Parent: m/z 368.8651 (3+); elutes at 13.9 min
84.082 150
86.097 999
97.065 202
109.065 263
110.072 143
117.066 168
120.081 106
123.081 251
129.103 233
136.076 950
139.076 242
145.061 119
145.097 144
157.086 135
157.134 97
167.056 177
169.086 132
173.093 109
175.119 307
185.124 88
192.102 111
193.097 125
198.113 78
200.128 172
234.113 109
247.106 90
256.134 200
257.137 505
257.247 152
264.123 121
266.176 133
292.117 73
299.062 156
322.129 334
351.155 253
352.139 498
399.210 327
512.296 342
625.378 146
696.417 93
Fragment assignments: 175.12 y1 +R, 399.21 y3 +SH, 512.30 y4 +I, 625.38 y5 +I, 696.42 y6 +A, 145.06 b2 +SG, 117.07 a2, 86.10 imm. L/I, 110.07 imm. H, 136.08 imm. Y
Top hit: SGYTAIISHR (high, 99%)
Mods: none
Monoisotopic mass: 1103.5724 Da
Precursor error: +1.0 ppm
Explained intensity: 40%
Bonds covered: 6 of 9
Source protein: Enolase (eno, A0A0K2GFS9)
Location: 358-367

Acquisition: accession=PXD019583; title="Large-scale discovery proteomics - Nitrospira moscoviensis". Biological source: Nitrospira moscoviensis. Conditions of this sample: strain: M-1; genome: NZ_CP011801.1; material: cells; medium: NOB mineral salts medium with nitrite; setting: membrane bioreactor, steady state; extract: membrane protein fraction (DDM solubilised). The proteins underwent trypsin digestion. Instrument of acquisition: Q Exactive.